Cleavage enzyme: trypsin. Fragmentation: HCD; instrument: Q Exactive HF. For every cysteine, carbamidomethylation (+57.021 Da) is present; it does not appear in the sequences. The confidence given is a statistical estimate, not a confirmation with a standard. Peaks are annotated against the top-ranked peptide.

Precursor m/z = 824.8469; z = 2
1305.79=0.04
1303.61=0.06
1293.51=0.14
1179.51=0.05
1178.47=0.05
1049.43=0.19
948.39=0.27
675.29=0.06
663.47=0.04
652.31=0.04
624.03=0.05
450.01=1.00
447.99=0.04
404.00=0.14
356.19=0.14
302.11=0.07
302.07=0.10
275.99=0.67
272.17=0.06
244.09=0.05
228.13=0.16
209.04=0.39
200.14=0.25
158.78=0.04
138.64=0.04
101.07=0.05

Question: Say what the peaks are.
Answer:
* 272.17 = y2
* 675.29 = y5
* 948.39 = y8
* 1049.43 = y9
* 1178.47 = y10
* 1293.51 = y11
* 228.13 = b2
* 356.19 = b3
* 200.14 = a2
* 101.07 = imm(Q)

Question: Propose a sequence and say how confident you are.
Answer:
- NLQDETGSEENCPR, 99%

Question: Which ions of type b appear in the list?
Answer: b2 and b3.

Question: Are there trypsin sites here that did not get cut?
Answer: Count: 0.